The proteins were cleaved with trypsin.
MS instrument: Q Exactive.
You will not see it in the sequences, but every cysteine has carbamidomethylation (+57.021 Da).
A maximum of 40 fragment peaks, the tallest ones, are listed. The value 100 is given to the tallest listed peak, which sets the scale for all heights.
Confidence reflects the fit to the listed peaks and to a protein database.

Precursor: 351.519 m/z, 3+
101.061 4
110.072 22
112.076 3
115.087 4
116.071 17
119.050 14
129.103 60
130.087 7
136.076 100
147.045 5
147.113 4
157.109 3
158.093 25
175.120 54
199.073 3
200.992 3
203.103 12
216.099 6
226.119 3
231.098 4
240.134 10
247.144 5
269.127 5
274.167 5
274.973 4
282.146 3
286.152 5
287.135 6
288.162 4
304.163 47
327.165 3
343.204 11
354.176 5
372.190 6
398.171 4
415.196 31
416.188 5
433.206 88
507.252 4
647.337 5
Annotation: 175.12 (y1); 304.16 (y2); 433.21 (y3); 647.34 (y5); 157.11 (y1-H2O); 158.09 (y1-NH3); 286.15 (y2-H2O); 287.14 (y2-NH3); 415.20 (y3-H2O); 372.19 (y6-H2O²⁺); 216.10 (int NT); 136.08 (immonium Y)
Proposed sequence: YKNTLEER
Estimated confidence: 0.98
Chemical formula: C45H73N13O16
Calculated mass: 1051.5298 Da
Observed mass: 1051.535 Da
Order not shown by the fragments: Y1-N3, T4-L5